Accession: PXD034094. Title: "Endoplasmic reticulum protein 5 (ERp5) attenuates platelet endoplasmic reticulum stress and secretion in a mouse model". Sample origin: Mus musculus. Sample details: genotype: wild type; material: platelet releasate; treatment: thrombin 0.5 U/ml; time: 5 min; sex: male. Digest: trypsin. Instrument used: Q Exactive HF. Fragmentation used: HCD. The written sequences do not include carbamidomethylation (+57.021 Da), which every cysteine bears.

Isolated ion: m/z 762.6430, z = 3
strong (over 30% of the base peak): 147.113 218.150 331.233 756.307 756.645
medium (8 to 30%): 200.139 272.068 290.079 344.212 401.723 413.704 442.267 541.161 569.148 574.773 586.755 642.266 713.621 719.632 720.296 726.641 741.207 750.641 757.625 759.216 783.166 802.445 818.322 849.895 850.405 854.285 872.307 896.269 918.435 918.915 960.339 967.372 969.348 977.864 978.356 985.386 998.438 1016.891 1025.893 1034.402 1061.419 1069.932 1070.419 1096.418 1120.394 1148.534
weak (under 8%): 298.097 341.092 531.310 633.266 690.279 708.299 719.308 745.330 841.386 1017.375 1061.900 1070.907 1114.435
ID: ECCHGDLLECADDRAELAK, carrying an aluminium ion in place of three protons (+23.958 Da) at an undetermined site [90%]
Source protein: Albumin (Alb, P07724); Taxon: Mus musculus
Annotation:
ion	m/z
y1	147.11
y2-H2O	200.14
y2	218.15
b2-H2O	272.07
b2	290.08
internal CH	298.10
y3	331.23
y6^2	344.21
y7^2	401.72
y4-H2O	442.27
y5	531.31
y10^2	574.77
y11-H2O^2	642.27
y18^3	719.63
b6-H2O	741.21
p-H2O^3	756.65
b6	759.22
y7	802.45
y15-H2O^2	841.39
b7-H2O	854.29
b7	872.31
y16^2	918.92
b8-H2O	967.37
b16-H2O^2	969.35
b16^2	978.36
b8	985.39
b17-H2O^2	1025.89
b18-H2O^2	1061.42
b18-NH3^2	1061.90
y18-H2O^2	1069.93
b18^2	1070.42
b9-H2O	1120.39
y10	1148.53